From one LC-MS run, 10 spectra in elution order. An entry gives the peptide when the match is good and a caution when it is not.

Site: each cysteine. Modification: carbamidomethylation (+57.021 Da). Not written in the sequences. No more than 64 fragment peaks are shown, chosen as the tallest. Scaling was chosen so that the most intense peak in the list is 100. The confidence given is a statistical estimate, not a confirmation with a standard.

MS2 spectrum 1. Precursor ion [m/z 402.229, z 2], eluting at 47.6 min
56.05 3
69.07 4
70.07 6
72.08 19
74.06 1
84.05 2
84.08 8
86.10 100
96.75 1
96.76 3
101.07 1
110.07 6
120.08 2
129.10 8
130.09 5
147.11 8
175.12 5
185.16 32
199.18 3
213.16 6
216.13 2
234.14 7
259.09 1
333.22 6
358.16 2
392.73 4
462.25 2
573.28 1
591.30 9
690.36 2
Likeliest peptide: IVEEVSK (75%); alternatively LVEEVSK (20%)
Identified fragments (first sequence): 72.08 = V immonium, 84.05 = E-H2O immonium, 84.08 = K-NH3 immonium, 86.10 = L/I immonium, 129.10 = y1-H2O, 130.09 = y1-NH3, 147.11 = y1, 185.16 = a2, 213.16 = b2, 216.13 = y2-H2O, 234.14 = y2, 259.09 = internal EE, 333.22 = y3, 358.16 = internal VEE, 462.25 = y4, 573.28 = y5-H2O, 591.30 = y5, 690.36 = y6

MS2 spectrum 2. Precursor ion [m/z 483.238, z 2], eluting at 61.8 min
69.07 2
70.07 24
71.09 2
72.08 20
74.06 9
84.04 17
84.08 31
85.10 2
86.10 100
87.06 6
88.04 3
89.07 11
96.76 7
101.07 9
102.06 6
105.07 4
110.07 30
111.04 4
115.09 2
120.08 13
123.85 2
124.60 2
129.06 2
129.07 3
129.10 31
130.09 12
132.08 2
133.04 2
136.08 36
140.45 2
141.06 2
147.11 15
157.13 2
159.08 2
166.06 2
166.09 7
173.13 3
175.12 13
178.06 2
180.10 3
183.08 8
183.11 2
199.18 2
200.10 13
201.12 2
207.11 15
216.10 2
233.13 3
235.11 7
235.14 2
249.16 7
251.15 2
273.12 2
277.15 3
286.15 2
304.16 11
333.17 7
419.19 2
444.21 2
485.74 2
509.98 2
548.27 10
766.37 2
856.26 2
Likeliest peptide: AQYAIDER (40%)
Identified fragments: 84.04 = E-H2O immonium, 86.10 = L/I immonium, 88.04 = D immonium, 101.07 = Q immonium, 102.06 = E immonium, 136.08 = Y immonium, 175.12 = y1, 183.08 = b2-NH3, 200.10 = b2, 286.15 = y2-H2O, 304.16 = y2, 419.19 = y3, 766.37 = y6

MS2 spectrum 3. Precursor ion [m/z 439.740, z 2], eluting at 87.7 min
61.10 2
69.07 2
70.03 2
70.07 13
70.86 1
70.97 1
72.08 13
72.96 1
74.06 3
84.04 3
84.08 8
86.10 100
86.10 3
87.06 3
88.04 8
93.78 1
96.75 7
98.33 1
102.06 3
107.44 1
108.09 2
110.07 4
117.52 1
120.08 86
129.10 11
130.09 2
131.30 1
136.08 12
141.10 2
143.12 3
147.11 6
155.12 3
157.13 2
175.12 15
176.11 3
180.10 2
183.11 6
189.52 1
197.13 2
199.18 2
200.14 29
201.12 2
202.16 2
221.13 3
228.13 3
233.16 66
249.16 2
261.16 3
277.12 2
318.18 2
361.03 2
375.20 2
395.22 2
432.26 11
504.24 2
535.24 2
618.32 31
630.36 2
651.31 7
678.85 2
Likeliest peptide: not identified

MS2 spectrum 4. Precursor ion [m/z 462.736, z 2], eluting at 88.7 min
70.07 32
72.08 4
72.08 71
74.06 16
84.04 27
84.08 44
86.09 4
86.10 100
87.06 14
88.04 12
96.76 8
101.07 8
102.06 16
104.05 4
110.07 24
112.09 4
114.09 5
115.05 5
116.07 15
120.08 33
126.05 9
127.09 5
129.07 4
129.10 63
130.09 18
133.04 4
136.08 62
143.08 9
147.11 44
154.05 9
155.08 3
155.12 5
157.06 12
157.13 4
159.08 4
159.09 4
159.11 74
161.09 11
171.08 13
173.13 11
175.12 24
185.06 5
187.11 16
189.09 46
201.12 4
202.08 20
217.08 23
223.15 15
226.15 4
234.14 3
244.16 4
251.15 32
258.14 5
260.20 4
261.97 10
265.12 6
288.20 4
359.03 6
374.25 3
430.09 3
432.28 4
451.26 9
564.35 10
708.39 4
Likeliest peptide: SEFETAIK (45%)
Identified fragments: 74.06 = T immonium, 84.04 = E-H2O immonium, 84.08 = K-NH3 immonium, 86.10 = L/I immonium, 102.06 = E immonium, 120.08 = F immonium, 129.10 = y1-H2O, 130.09 = y1-NH3, 147.11 = y1, 189.09 = a2, 217.08 = b2, 260.20 = y2, 432.28 = y4, 708.39 = y6

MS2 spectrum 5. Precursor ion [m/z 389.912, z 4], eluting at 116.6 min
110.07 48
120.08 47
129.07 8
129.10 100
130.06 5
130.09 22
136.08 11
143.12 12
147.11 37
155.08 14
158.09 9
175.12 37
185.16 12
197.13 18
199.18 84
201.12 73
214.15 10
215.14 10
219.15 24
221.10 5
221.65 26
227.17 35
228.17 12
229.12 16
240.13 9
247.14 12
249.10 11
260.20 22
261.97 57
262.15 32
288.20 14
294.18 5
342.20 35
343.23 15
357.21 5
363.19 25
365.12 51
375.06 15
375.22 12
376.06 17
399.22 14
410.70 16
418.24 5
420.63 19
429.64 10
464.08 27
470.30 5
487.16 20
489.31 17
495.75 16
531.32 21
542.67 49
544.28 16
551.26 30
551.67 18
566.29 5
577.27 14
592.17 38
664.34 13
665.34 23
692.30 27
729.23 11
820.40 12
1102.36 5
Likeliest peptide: none found

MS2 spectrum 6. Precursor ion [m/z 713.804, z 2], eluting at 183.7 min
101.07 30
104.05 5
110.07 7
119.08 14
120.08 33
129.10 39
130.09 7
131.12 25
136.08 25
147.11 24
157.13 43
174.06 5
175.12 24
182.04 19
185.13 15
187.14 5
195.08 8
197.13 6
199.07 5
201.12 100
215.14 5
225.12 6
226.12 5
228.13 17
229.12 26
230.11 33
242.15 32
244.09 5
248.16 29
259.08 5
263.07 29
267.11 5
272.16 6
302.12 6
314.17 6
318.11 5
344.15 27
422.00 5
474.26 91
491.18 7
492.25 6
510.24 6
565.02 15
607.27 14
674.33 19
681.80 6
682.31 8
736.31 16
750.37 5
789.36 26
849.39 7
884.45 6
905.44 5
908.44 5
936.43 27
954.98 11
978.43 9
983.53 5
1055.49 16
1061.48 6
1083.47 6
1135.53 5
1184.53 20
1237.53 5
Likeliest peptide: none found

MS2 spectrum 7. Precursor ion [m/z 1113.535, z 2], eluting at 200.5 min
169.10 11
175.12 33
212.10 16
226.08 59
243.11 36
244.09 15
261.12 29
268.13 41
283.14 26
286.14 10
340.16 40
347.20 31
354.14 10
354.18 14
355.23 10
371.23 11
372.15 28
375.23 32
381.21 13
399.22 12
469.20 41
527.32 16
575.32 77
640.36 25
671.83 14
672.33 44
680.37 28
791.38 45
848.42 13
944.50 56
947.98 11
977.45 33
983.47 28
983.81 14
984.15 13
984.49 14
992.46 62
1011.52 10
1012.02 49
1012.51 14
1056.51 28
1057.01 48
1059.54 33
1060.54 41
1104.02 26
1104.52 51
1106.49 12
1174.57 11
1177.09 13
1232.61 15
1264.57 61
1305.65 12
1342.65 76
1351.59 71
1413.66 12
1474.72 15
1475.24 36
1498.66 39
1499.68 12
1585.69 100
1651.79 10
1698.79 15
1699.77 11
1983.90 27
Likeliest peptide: unknown

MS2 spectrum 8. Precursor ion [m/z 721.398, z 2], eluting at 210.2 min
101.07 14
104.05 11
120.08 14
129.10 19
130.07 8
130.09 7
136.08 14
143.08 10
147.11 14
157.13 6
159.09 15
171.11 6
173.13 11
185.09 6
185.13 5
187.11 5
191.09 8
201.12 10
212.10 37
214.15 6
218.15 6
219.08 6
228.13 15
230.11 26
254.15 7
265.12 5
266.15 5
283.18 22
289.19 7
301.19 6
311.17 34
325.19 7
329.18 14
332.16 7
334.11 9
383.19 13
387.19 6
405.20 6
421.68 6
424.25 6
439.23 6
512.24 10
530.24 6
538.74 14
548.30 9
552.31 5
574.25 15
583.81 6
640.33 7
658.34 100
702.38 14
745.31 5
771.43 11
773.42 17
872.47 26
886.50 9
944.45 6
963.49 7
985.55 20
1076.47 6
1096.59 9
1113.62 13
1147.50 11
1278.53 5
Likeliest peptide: unidentified
Seems to contain ions of: ADRDEASPYAAMLAAQDVAAK (3+, m/z 722.02): 147.11 = y1, 218.15 = y2, 289.19 = y3, 702.38 = y7, 745.31 = b7, 773.42 = y8, 886.50 = y9, 1076.47 = b10, 1147.50 = b11

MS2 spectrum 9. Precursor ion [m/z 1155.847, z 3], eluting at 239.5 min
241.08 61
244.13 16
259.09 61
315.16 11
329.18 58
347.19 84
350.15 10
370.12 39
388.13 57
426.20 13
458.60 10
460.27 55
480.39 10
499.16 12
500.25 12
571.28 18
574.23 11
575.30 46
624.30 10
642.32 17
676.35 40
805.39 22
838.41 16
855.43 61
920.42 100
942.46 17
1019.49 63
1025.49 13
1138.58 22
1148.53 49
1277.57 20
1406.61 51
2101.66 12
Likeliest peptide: unknown

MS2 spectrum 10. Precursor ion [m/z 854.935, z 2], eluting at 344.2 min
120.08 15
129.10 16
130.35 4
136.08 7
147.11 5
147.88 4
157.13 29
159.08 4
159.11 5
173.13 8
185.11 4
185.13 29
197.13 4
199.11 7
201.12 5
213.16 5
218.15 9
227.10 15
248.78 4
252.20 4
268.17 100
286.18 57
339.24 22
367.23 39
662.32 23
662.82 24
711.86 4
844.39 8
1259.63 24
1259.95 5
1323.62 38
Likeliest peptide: none found

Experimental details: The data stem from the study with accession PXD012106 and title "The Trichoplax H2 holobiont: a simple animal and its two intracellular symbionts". Origin (species): Trichoplax sp. H2. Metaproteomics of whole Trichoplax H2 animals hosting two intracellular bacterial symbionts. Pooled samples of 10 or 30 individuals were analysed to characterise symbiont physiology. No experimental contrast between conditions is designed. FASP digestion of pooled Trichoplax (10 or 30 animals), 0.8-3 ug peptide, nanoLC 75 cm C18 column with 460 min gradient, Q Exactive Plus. Recorded for this sample: material: whole animals. Digestion protease: trypsin. The experiment used HCD for fragmentation.